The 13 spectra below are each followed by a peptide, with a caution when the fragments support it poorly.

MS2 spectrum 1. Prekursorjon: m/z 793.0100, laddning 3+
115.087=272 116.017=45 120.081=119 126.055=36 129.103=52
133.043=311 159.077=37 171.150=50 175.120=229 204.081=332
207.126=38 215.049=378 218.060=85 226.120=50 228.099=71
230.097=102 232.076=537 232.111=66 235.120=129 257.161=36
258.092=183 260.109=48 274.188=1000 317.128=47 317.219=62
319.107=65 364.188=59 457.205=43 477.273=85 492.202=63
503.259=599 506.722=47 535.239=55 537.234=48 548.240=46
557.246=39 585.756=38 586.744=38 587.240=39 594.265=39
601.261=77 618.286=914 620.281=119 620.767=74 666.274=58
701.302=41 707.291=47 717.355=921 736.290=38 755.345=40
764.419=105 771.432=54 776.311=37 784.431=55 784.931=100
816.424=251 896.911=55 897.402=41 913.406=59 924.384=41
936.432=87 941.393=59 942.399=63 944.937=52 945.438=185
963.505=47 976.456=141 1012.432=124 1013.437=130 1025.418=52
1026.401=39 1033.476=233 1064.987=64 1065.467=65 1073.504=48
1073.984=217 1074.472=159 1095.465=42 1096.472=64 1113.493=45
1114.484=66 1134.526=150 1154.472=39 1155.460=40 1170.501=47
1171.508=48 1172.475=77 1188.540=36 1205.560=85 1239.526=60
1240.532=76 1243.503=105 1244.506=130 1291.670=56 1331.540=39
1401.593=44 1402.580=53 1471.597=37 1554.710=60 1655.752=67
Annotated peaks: 175.120 y(1), 274.188 y(2), 503.259 y(5), 618.286 y(6), 717.355 y(7), 816.424 y(8), 976.456 y(9), 1033.476 y(10), 1134.526 y(11), 1205.560 y(12), 944.937 y(18)++, 232.076 b(2), 1172.475 b(10), 1243.503 b(11), 257.161 y(2)-NH3, 601.261 y(6)-NH3, 1188.540 y(12)-NH3, 936.432 y(18)-NH3++, 204.081 a(2), 159.077 int(TG), 207.126 int(PH-CO), 218.060 int(GC(+57.02)), 230.097 int(C(+57.02)P-CO), 232.111 int(C(+57.02)V-CO), 235.120 int(PH), 258.092 int(C(+57.02)P), 260.109 int(C(+57.02)V), 317.128 int(GC(+57.02)V), 319.107 int(TGC(+57.02)), 492.202 int(PC(+57.02)PH), 707.291 int(PC(+57.02)PHTN), 120.081 F immonium, 133.043 C(cam) immonium, 1244.506 b(11) iso1
Putative IDs:
1) AC(+57.02)PC(+57.02)PHTNSFATGC(+57.02)VVN(+0.98)GGDVR	99%
Backbone bonds with an ion: 12 of 21
Protein: Laminin subunit alpha-3 (LAMA3, Q16787)
Residues: 1733-1754
Species: Homo sapiens

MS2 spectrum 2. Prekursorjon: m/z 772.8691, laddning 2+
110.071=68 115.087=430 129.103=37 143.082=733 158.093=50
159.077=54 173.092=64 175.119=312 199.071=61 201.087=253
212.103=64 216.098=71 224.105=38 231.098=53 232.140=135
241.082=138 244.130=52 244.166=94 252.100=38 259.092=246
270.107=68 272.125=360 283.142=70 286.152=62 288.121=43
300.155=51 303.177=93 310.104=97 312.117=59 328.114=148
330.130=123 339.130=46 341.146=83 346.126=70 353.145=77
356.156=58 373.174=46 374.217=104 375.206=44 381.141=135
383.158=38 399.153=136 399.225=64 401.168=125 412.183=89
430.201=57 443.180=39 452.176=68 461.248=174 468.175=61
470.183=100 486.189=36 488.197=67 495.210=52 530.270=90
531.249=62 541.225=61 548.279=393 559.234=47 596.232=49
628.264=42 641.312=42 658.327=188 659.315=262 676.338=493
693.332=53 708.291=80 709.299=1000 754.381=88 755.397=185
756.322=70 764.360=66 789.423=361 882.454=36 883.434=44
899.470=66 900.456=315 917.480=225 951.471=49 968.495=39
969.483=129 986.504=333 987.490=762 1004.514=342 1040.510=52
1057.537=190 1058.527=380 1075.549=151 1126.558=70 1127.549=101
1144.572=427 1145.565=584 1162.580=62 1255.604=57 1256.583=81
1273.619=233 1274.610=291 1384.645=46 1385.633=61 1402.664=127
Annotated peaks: 175.119 y(1), 303.177 y(2), 374.217 y(3), 461.248 y(4), 548.279 y(5), 676.338 y(6), 789.423 y(7), 917.480 y(8), 986.504 y(9), 1057.537 y(10), 1144.572 y(11), 1273.619 y(12), 1402.664 y(13), 143.082 b(2), 272.125 b(3), 401.168 b(4), 488.197 b(5), 559.234 b(6), 628.264 b(7), 756.322 b(8), 158.093 y(1)-NH3, 286.152 y(2)-NH3, 530.270 y(5)-H2O, 531.249 y(5)-NH3, 658.327 y(6)-H2O, 659.315 y(6)-NH3, 899.470 y(8)-H2O, 900.456 y(8)-NH3, 968.495 y(9)-H2O, 969.483 y(9)-NH3, 1040.510 y(10)-NH3, 1126.558 y(11)-H2O, 1127.549 y(11)-NH3, 1255.604 y(12)-H2O, 1256.583 y(12)-NH3, 1384.645 y(13)-H2O, 1385.633 y(13)-NH3, 383.158 b(4)-H2O, 470.183 b(5)-H2O, 541.225 b(6)-H2O, 115.087 a(2), 244.130 a(3), 373.174 a(4), 764.360 precursor-NH3++, 159.077 int(SA), 173.092 int(AE-CO), 201.087 int(AE), 216.098 int(QS), 231.098 int(EE-CO), 241.082 int(EE-H2O), 259.092 int(EE), 270.107 int(ESA-H2O), 288.121 int(ESA), 312.117 int(AEE-H2O), 328.114 int(EES-H2O), 330.130 int(AEE), 346.126 int(EES), 356.156 int(SAS(-18.01)Q)
Putative IDs:
1) AAEESAS(-18.01)QIQSSAQR	85%
2) anything else	15%
Backbone bonds with an ion: 13 of 14
Protein: Laminin subunit beta-3 (LAMB3, Q13751)
Residues: 855-869
Species: Homo sapiens

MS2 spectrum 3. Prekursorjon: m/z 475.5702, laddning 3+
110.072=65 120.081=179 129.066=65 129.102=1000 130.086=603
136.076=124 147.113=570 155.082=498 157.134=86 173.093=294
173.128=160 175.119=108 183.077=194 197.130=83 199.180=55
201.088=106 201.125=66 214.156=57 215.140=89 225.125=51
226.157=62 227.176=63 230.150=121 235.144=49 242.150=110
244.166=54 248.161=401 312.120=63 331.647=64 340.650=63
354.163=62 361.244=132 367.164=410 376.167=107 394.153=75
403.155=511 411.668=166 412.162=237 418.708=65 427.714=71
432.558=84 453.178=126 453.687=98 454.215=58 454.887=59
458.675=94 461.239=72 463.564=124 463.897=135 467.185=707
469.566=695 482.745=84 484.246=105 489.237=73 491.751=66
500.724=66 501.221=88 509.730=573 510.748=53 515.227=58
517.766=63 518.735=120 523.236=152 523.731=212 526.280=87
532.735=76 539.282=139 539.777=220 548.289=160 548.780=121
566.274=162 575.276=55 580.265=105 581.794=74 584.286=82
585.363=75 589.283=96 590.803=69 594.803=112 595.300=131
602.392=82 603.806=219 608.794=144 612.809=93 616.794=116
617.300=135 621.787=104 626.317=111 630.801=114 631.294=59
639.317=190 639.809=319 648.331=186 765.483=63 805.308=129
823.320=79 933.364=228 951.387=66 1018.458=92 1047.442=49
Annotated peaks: 147.113 y(1), 248.161 y(2), 361.244 y(3), 602.392 y(5), 427.714 y(7)++, 491.751 y(8)++, 548.289 y(9)++, 612.809 y(10)++, 648.331 y(11)++, 432.558 y(11)+++, 201.088 b(2), 823.320 b(7), 951.387 b(8), 129.102 y(1)-H2O, 130.086 y(1)-NH3, 230.150 y(2)-H2O, 585.363 y(5)-NH3, 418.708 y(7)-H2O++, 482.745 y(8)-H2O++, 539.282 y(9)-H2O++, 539.777 y(9)-NH3++, 603.806 y(10)-H2O++, 639.317 y(11)-H2O++, 639.809 y(11)-NH3++, 183.077 b(2)-H2O, 312.120 b(3)-H2O, 805.308 b(7)-H2O, 933.364 b(8)-H2O, 1047.442 b(9)-NH3, 173.093 a(2), 469.566 precursor-H2O+++
Putative IDs:
1) EAELQVDQILTK, carrying a calcium ion in place of two protons (+37.947 Da) at an undetermined site	90%
Protein: Laminin subunit alpha-3 (LAMA3, Q16787)
Residues: 2468-2479
Species: Homo sapiens

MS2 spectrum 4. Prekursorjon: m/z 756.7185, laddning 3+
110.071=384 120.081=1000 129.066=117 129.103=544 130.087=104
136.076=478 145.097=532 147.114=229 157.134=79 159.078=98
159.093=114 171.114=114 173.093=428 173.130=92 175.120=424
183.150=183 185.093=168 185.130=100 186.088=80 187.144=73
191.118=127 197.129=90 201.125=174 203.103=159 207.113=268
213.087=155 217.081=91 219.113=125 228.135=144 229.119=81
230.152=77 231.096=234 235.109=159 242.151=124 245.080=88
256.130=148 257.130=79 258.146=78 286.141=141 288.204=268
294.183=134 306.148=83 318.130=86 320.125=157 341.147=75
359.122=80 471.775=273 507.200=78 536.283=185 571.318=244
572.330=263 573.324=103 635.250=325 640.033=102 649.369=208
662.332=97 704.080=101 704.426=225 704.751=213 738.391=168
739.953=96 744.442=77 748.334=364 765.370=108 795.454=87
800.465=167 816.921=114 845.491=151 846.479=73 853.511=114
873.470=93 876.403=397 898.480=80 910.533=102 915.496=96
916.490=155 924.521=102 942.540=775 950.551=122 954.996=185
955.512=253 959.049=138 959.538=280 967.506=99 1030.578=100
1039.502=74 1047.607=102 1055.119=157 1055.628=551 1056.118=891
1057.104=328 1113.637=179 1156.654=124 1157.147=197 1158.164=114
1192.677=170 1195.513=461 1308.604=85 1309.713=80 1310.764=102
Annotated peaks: none
Putative IDs: none found

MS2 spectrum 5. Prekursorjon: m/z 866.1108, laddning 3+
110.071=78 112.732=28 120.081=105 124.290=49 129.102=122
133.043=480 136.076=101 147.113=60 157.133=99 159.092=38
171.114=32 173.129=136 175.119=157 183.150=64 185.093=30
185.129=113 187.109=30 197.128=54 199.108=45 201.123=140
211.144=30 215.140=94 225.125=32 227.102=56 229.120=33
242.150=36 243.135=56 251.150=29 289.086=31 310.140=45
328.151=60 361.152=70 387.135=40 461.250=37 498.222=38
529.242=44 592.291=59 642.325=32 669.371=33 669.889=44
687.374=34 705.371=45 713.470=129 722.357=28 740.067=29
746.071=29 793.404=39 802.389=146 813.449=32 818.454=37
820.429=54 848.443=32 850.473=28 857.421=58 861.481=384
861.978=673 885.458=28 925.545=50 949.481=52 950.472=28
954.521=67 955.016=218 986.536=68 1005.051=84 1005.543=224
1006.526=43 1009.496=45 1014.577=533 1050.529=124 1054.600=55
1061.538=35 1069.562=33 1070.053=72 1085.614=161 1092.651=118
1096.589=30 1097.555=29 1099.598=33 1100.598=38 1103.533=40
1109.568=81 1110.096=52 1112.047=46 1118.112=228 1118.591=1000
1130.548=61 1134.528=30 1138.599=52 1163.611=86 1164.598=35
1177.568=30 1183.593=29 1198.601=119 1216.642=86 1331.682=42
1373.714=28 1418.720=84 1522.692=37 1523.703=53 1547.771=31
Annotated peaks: 175.119 y(1), 713.470 y(7), 1054.600 y(10), 669.889 y(13)++, 813.449 y(15)++, 861.978 y(16)++, 955.016 y(17)++, 1005.543 y(18)++, 1070.053 y(19)++, 1118.591 y(20)++, 1198.601 y(21)++, 201.123 b(2), 361.152 b(3), 1061.538 y(19)-NH3++, 1109.568 y(20)-H2O++, 1110.096 y(20)-NH3++, 173.129 a(2), 328.151 int(PET), 387.135 int(C(+57.02)PE), 498.222 int(PQ(+0.98)DGV), 133.043 C(cam) immonium, 159.092 W immonium
Putative IDs:
1) SLC(+57.02)PETWPTWAGRPQ(+0.98)DGVAVLVR	85%
2) anything else	15%
Backbone bonds with an ion: 11 of 22
Protein: Unconventional myosin-Ic (MYO1C, O00159)
Residues: 677-699
Species: Homo sapiens

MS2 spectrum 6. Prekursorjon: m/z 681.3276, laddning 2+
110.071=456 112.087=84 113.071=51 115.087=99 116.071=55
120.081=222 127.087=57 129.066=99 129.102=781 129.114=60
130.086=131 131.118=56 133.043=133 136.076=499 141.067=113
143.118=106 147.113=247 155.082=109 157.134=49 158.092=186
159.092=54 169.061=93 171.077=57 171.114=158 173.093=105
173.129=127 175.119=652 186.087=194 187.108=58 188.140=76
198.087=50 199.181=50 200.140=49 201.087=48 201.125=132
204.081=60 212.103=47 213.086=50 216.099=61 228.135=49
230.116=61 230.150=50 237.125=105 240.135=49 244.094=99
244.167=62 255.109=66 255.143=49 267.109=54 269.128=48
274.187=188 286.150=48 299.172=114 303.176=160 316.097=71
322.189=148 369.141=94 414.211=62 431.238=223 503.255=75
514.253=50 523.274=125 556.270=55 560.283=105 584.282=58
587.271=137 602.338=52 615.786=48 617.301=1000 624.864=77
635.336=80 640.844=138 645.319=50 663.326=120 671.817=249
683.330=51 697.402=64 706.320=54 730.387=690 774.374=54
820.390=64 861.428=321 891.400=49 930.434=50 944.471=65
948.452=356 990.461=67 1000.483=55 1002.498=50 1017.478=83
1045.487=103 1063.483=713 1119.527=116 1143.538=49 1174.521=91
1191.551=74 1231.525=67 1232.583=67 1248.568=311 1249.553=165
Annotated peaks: 175.119 y(1), 303.176 y(3), 431.238 y(4), 560.283 y(5), 617.301 y(6), 730.387 y(7), 861.428 y(8), 948.452 y(9), 1063.483 y(10), 1191.551 y(11), 1248.568 y(12), 171.114 b(2), 299.172 b(3), 158.092 y(1)-NH3, 286.150 y(3)-NH3, 414.211 y(4)-NH3, 1045.487 y(10)-H2O, 1174.521 y(11)-NH3, 587.271 y(11)-H2O++, 615.786 y(12)-H2O++, 143.118 a(2), 129.066 int(GA), 186.087 int(GQ), 216.099 int(QS(+27.99)-CO), 244.094 int(QS(+27.99)), 112.087 R-NH3 immonium, 129.114 R immonium
Putative IDs:
1) LGQS(+27.99)SMLGEQGAR	90%
Backbone bonds with an ion: 11 of 12
Protein: Laminin subunit beta-3 (LAMB3, Q13751)
Residues: 1092-1104
Species: Homo sapiens

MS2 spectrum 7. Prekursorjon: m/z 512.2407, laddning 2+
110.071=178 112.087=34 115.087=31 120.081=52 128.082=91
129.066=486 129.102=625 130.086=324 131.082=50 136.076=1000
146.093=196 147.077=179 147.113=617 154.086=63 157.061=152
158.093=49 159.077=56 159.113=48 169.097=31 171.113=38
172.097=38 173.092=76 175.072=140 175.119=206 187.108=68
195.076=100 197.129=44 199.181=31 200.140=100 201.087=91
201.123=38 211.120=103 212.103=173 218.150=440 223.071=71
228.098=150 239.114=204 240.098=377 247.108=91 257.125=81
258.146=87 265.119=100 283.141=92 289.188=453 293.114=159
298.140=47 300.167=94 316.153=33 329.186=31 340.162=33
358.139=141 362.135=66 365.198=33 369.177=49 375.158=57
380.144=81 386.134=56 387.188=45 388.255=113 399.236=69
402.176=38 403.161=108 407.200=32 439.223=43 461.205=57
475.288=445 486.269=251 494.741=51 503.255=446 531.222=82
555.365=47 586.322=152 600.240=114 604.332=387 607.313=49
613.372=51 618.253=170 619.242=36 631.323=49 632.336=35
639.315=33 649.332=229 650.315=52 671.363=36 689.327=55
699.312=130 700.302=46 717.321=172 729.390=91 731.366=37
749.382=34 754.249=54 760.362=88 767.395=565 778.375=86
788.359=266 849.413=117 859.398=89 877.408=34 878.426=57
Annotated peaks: 147.113 y(1), 300.167 y(2), 399.236 y(3), 486.269 y(4), 649.332 y(5), 778.375 y(6), 849.413 y(7), 175.072 b(2), 129.102 y(1)-H2O, 130.086 y(1)-NH3, 283.141 y(2)-NH3, 631.323 y(5)-H2O, 760.362 y(6)-H2O, 157.061 b(2)-H2O, 228.098 b(3)-H2O, 147.077 a(2), 340.162 int(SVH(+15.99)), 362.135 int(EYS-H2O), 380.144 int(EYS), 110.071 H immonium, 136.076 Y immonium
Putative IDs:
1) SSAEYSVH(+15.99)K	90%
Backbone bonds with an ion: 7 of 8
Protein: Laminin subunit gamma-2 (LAMC2, Q13753)
Residues: 198-206
Species: Homo sapiens

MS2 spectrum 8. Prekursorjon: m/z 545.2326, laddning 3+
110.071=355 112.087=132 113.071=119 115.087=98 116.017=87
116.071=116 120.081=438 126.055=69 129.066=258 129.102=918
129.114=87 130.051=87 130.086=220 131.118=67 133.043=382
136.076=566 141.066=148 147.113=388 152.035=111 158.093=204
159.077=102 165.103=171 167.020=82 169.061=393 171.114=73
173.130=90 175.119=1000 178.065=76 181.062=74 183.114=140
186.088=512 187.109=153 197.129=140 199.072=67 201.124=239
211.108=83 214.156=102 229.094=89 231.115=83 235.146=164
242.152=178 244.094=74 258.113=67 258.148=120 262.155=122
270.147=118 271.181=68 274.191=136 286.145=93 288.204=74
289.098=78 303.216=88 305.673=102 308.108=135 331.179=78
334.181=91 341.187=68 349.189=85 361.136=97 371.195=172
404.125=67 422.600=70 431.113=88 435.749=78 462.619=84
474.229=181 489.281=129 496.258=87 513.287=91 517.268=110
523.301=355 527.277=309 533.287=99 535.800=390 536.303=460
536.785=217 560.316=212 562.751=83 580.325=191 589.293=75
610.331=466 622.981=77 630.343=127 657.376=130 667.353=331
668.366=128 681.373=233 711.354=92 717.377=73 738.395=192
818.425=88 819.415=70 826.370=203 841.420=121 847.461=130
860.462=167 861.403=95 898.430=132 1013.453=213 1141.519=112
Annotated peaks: 175.119 y(1), 523.301 y(3), 262.155 y(3)++, 580.325 y(4), 667.353 y(5), 334.181 y(5)++, 738.395 y(6), 898.430 y(7), 1013.453 y(8), 1141.519 y(9), 186.088 b(2), 562.751 y(9)-NH3++, 169.061 b(2)-NH3, 158.093 a(2), 404.125 int(C(+57.02)QD), 112.087 R-NH3 immonium, 120.081 F immonium, 129.114 R immonium, 133.043 C(cam) immonium, 136.076 Y immonium
Putative IDs:
1) GQFC(+57.02)QDC(+57.02)ASGYK(+57.02)R	70%
2) anything else	30%

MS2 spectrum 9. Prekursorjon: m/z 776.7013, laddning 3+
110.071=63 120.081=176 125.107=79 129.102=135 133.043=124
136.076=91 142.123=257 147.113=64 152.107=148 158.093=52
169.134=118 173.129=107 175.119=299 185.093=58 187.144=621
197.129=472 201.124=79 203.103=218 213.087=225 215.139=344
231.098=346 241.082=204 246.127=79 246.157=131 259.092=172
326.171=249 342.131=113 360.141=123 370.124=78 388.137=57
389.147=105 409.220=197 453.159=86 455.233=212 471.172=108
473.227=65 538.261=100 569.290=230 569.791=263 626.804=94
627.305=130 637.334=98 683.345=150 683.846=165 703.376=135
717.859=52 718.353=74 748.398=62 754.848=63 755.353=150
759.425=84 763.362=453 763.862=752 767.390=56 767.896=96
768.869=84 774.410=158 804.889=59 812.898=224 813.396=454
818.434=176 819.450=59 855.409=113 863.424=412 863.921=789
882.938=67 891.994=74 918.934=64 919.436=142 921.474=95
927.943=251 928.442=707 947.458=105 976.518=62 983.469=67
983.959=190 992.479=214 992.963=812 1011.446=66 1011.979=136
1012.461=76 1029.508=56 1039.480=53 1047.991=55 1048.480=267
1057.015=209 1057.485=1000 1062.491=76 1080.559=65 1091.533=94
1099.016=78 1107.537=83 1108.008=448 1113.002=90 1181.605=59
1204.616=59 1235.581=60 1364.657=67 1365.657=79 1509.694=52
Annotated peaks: 147.113 y(1), 683.846 y(11)++, 928.442 y(15)++, 992.963 y(16)++, 1057.485 y(17)++, 1108.008 y(18)++, 215.139 b(2), 473.227 b(4), 538.261 b(9)++, 983.469 b(16)++, 129.102 y(1)-H2O, 1048.480 y(8)-NH3, 1235.581 y(10)-H2O, 919.436 y(15)-H2O++, 983.959 y(16)-H2O++, 197.129 b(2)-H2O, 326.171 b(3)-H2O, 187.144 a(2), 342.131 int(TEE-H2O), 360.141 int(TEE), 120.081 F immonium
Putative IDs:
1) LTEEGERM(+15.99)LSTFKELFSEK + a potassium ion in place of a proton (+37.956 Da) (site open)	40%
2) anything else	60%

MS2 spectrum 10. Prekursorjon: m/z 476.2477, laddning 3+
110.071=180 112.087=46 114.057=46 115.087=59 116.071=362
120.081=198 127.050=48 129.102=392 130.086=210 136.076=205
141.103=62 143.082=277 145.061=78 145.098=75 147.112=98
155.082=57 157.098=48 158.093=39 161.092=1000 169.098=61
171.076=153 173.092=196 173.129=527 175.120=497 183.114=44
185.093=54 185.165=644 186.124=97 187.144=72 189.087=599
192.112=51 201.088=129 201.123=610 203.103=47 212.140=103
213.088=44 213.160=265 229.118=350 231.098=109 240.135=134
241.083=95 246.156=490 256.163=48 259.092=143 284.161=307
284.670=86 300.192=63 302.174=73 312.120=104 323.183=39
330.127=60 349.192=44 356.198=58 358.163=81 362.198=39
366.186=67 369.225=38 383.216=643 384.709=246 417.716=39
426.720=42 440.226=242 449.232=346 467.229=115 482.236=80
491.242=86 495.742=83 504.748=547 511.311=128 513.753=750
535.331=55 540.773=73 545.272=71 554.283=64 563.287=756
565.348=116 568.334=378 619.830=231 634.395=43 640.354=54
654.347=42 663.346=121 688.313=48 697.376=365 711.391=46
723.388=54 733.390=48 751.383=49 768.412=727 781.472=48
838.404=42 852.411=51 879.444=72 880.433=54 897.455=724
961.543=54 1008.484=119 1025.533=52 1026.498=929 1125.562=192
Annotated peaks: 175.120 y(1), 246.156 y(2), 383.216 y(3), 192.112 y(3)++, 568.334 y(4), 284.670 y(4)++, 697.376 y(5), 349.192 y(5)++, 768.412 y(6), 384.709 y(6)++, 897.455 y(7), 449.232 y(7)++, 1026.498 y(8), 513.753 y(8)++, 1125.562 y(9), 563.287 y(9)++, 619.830 y(10)++, 663.346 y(11)++, 189.087 b(2), 302.174 b(3), 158.093 y(1)-NH3, 366.186 y(3)-NH3, 751.383 y(6)-NH3, 879.444 y(7)-H2O, 880.433 y(7)-NH3, 440.226 y(7)-H2O++, 1008.484 y(8)-H2O, 504.748 y(8)-H2O++, 554.283 y(9)-H2O++, 171.076 b(2)-H2O, 284.161 b(3)-H2O, 161.092 a(2), 173.092 int(EA-CO), 173.129 int(SL-CO), 183.114 int(SL-H2O), 185.165 int(LV-CO), 201.088 int(EA), 201.123 int(SL), 213.160 int(LV), 229.118 int(VE), 231.098 int(EE-CO), 241.083 int(EE-H2O), 259.092 int(EE), 300.192 int(SLV), 323.183 int(K(+57.02)H), 358.163 int(VEE), 110.071 H immonium, 112.087 R-NH3 immonium
Putative IDs:
1) TSLVEEAEK(+57.02)HAR	75%
2) anything else	25%

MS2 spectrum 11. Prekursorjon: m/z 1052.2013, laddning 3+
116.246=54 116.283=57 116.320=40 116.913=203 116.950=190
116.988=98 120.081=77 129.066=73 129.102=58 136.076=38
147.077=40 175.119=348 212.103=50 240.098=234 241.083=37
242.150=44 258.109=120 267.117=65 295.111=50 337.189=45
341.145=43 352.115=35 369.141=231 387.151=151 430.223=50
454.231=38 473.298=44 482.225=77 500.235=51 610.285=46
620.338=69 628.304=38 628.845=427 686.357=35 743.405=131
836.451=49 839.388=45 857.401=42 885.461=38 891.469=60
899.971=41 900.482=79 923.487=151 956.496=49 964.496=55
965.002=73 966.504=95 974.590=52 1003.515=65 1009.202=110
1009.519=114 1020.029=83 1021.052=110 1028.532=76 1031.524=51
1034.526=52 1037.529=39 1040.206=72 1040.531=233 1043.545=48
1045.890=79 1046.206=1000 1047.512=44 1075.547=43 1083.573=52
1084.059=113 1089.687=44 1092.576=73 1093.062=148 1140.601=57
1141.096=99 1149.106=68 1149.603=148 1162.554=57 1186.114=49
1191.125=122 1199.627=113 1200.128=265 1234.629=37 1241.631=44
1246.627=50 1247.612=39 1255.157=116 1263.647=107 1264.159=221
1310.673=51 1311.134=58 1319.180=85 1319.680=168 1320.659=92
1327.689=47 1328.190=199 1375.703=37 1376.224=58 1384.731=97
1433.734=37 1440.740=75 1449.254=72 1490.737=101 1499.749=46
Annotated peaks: 175.119 y(1), 473.298 y(4), 337.189 y(6)++, 430.223 y(8)++, 628.845 y(11)++, 686.357 y(12)++, 899.971 y(16)++, 964.496 y(17)++, 1028.532 y(18)++, 1093.062 y(19)++, 1149.603 y(20)++, 1200.128 y(21)++, 1264.159 y(22)++, 1328.190 y(23)++, 1384.731 y(24)++, 923.487 y(24)+++, 1449.254 y(25)++, 966.504 y(25)+++, 258.109 b(2), 387.151 b(3), 500.235 b(4), 628.304 b(5), 857.401 b(7), 1241.631 b(21)++, 1490.737 b(26)++, 620.338 y(11)-NH3++, 891.469 y(16)-NH3++, 1020.029 y(18)-NH3++, 1084.059 y(19)-H2O++, 1140.601 y(20)-H2O++, 1141.096 y(20)-NH3++, 1191.125 y(21)-H2O++, 1255.157 y(22)-H2O++, 1319.180 y(23)-H2O++, 1319.680 y(23)-NH3++, 1375.703 y(24)-H2O++, 1376.224 y(24)-NH3++, 1440.740 y(25)-NH3++, 240.098 b(2)-H2O, 241.083 b(2)-NH3, 369.141 b(3)-H2O, 482.225 b(4)-H2O, 610.285 b(5)-H2O, 839.388 b(7)-H2O, 1046.206 precursor-H2O+++, 242.150 int(LQ), 965.002 y(17)++ iso1
Putative IDs:
1) EQELQQTLQ(+0.98)QEQSVLDQLRGEAEAARR	50%
2) EQELQQTLQQEQSVLDQLRGEAEAARR at M+1	35%
3) anything else	15%
A deamidated peptide is hard to tell from a heavier isotope of the unmodified one.
Protein: Plectin (PLEC, Q15149)
Residues: 2199-2225
Species: Homo sapiens

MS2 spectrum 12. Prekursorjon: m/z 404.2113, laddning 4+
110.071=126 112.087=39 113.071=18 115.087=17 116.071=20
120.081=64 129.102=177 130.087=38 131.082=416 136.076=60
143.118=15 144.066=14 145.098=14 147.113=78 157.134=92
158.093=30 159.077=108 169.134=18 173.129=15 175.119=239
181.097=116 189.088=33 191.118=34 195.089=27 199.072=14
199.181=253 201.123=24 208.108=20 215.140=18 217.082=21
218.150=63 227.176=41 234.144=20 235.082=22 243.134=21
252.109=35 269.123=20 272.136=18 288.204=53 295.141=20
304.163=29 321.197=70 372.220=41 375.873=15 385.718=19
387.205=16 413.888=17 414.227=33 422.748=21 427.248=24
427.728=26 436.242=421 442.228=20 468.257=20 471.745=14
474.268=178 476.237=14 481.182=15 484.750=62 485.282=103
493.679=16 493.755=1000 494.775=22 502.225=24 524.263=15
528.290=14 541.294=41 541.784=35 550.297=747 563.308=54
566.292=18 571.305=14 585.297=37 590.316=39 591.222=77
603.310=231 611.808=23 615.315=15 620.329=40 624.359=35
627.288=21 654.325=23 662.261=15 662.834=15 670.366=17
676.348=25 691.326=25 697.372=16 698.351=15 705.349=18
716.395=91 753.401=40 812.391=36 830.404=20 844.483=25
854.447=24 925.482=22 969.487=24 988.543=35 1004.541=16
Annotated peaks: none
Putative IDs: no peptide assigned

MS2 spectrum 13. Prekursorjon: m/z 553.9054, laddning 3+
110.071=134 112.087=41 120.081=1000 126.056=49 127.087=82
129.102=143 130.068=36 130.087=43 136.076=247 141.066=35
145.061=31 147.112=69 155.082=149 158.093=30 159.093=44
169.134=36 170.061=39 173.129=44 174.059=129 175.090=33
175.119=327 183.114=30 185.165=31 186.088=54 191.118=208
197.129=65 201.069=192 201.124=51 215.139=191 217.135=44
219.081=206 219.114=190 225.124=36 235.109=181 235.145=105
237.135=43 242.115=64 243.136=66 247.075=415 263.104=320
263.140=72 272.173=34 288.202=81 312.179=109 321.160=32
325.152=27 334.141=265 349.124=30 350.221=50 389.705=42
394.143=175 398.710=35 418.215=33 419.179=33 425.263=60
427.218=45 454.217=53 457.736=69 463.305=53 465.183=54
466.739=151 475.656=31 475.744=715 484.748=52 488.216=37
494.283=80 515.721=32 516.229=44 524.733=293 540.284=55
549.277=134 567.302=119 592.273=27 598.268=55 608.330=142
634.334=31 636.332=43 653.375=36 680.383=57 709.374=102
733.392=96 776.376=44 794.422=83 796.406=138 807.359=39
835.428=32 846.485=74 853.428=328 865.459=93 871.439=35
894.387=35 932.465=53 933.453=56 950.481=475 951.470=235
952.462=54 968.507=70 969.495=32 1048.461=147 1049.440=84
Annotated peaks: 175.119 y(1), 312.179 y(2), 425.263 y(3), 807.359 y(6), 894.387 y(7), 1048.461 y(9), 524.733 y(9)++, 598.268 y(10)++, 247.075 b(2), 394.143 b(3), 465.183 b(4), 158.093 y(1)-NH3, 494.283 y(4)-H3PO4, 608.330 y(5)-H3PO4, 709.374 y(6)-H3PO4, 796.406 y(7)-H3PO4, 398.710 y(7)-H3PO4++, 853.428 y(8)-H3PO4, 427.218 y(8)-H3PO4++, 950.481 y(9)-H3PO4, 475.744 y(9)-H3PO4++, 549.277 y(10)-H3PO4++, 219.081 a(2), 127.087 int(PG-CO), 145.061 int(GS), 155.082 int(PG), 191.118 int(FA-CO), 219.114 int(FA), 235.109 int(DF-CO), 242.115 int(PGS), 263.104 int(DF), 334.141 int(DFA), 110.071 H immonium, 112.087 R-NH3 immonium, 120.081 F immonium
Putative IDs:
1) MDFAFPGSTNS(+79.97)LHR	99%
Backbone bonds with an ion: 9 of 13
Protein: Integrin beta-4 (ITGB4, P16144)
Residues: 1447-1460
Species: Homo sapiens

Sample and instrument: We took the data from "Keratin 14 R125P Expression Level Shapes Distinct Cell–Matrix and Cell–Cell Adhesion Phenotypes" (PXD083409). The sample was prepared from Homo sapiens. Proteolysis: trypsin. Spectra were acquired on Q Exactive HF.